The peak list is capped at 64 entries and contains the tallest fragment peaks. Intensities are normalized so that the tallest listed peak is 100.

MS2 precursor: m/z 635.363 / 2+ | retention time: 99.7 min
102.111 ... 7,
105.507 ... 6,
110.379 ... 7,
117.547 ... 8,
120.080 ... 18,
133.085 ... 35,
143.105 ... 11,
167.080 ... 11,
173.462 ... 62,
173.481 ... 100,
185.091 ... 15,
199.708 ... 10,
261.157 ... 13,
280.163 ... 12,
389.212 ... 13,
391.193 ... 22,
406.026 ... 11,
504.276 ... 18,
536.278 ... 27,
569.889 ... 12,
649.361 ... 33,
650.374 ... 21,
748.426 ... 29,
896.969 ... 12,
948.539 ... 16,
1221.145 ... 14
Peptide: (-17.03)-QLPSLVLFQGGK
Probability correct: 99%
Modifications: cyclisation to pyroglutamate on the N-terminus
Order taken from the database: Q1-P3, S4-L5, G10-K12
Assigned peaks: 261.16 y3, 389.21 y4, 536.28 y5, 649.36 y6, 748.43 y7, 948.54 y9, 391.19 b4-H2O, 504.28 b5-H2O, 120.08 immonium F

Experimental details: This sample is of Labeo rohita origin. Experimental condition: material: intestine tissue; treatment: vehicle (PBS injection); time: 48 hours post infection. Digestion enzyme: trypsin. Fragmentation was carried out by HCD, with Orbitrap Fusion as the instrument.